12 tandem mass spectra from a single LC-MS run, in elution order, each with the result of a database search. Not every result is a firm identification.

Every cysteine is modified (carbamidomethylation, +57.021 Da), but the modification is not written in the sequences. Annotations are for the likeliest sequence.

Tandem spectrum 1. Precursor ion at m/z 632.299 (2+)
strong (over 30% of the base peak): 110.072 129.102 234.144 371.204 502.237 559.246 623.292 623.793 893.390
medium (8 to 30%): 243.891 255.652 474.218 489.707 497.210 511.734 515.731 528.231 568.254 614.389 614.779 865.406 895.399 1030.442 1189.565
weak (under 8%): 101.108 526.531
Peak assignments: {"893.390": "b7", "110.072": "immonium H", "234.144": "y2", "559.246": "b9^2", "371.204": "y3", "623.793": "precursor-17^2", "129.102": "y1-18", "623.292": "precursor-18^2", "515.731": "b8^2", "1030.442": "b8", "101.108": "immonium K"}
Top hit: YQRDCAVHSK
Probability: 60%
Lower-ranked matches: -

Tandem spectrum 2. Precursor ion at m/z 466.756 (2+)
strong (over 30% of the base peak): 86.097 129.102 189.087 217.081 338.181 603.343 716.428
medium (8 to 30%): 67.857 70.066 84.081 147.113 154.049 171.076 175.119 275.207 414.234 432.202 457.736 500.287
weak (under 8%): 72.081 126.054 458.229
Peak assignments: {"217.081": "b2", "189.087": "a2", "716.428": "y6", "86.097": "immonium L/I", "129.102": "y1-18", "603.343": "y5", "84.081": "immonium K-17", "147.113": "y1", "275.207": "y2", "414.234": "y7-18^2", "72.081": "immonium V"}
Top hit: SEIDNVKK
Probability: 75%
Lower-ranked matches: -

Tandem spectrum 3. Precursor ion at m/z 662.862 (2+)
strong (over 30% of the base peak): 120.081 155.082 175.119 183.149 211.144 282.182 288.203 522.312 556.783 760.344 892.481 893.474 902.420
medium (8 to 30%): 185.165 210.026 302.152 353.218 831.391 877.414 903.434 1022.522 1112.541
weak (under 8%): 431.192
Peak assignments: {"902.420": "y8", "760.344": "y6", "175.119": "y1", "556.783": "y10^2", "282.182": "int PIA", "831.391": "y7", "1112.541": "y10", "353.218": "int PIAA", "185.165": "a2"}
Top hit: IVPIAAPTEEER
Probability: 90%
Lower-ranked matches: -
Explained intensity: 37%
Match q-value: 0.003
Order not fixed by the main ion series: I1-V2, P3-I4, P7-E11

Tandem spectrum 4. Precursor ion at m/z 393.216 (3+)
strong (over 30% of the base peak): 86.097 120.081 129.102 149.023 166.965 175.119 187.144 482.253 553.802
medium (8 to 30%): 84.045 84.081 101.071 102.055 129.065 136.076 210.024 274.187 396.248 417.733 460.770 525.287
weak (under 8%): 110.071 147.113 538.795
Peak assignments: {"86.097": "immonium L/I", "553.802": "y9^2", "120.081": "immonium F", "175.119": "y1", "101.071": "a2", "396.248": "y6^2", "460.770": "y7^2", "102.055": "immonium E", "84.045": "immonium E-18", "129.065": "b2", "525.287": "y8^2"}
Top hit: AGEEFSLIRR
Probability: 95%
Lower-ranked matches: -
Explained intensity: 46%
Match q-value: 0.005
Order not fixed by the main ion series: F5-R9

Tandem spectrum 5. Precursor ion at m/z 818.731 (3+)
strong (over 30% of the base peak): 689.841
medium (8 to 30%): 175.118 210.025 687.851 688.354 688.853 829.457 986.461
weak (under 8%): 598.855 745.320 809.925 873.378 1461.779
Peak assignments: no assignments
Top hit: unknown

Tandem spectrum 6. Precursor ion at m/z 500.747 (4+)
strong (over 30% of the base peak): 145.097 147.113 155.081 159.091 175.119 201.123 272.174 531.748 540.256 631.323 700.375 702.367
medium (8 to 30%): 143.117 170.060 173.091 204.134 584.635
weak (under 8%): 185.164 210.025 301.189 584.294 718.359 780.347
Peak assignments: no assignments
Top hit: no reliable match

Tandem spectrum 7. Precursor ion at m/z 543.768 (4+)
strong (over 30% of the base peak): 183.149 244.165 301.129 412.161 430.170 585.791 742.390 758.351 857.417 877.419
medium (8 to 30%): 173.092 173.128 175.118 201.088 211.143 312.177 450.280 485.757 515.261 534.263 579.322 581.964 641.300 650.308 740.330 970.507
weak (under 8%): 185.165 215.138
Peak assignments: no assignments
Top hit: unassigned

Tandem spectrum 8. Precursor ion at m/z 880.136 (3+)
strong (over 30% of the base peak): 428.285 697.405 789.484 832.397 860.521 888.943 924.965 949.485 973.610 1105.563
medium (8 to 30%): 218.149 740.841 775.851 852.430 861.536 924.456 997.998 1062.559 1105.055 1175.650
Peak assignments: no assignments
Top hit: no confident match

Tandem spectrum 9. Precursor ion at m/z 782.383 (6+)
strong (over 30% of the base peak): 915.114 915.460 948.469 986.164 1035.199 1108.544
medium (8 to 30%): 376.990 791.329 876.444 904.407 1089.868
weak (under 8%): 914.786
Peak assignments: no assignments
Top hit: no peptide assigned

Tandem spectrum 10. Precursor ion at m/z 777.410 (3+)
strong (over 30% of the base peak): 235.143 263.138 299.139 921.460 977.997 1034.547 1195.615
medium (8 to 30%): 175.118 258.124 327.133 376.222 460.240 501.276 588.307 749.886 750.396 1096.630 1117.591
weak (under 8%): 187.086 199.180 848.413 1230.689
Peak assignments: {"235.143": "a2", "263.138": "b2", "921.460": "y16^2", "1195.615": "b10-18", "1034.547": "y18^2", "977.997": "y17^2", "376.222": "b3", "1117.591": "y10", "749.886": "y13^2", "1230.689": "y11"}
Top hit: VYLIDEVHMLSTHSFNALLK
Probability: 90%
Lower-ranked matches: -
Explained intensity: 69%
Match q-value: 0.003
Order not fixed by the main ion series: V1-Y2, D5-V7, H8-M9, S11-K20

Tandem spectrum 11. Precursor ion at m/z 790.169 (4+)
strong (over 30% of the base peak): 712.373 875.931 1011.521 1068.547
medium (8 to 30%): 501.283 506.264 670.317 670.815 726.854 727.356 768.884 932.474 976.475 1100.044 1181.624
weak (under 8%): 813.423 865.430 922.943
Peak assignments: {"875.931": "b15^2", "1068.547": "y10", "1011.521": "y9", "712.373": "y6", "932.474": "b16^2", "768.884": "b13^2", "506.264": "y9^2", "1181.624": "y11", "501.283": "y4", "813.423": "y7"}
Top hit: RLIKNDFMAAFNDVDLILGPTTPNPAWK
Probability: 65%
Lower-ranked matches: RLVKNDFMAAFNEVDIILGPTTPNPAWK (25%)

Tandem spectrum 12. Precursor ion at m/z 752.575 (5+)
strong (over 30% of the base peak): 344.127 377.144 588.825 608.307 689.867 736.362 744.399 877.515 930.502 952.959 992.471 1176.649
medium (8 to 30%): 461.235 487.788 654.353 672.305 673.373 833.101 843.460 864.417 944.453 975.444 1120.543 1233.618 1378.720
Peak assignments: no assignments
Top hit: no confident match

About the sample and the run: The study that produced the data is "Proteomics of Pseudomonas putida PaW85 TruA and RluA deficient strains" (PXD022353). The specimen is from Pseudomonas putida KT2440. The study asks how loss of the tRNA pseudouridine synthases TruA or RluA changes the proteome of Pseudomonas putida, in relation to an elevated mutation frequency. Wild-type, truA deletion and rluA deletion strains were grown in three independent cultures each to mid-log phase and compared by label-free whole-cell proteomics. Experimental condition: strain: PaW85 (KT2440 isogenic); material: whole cells; genotype: wild type; medium: M9 glucose + casamino acids; time: mid-log phase. The proteins had been digested by trypsin. The instrument used was LTQ Orbitrap XL.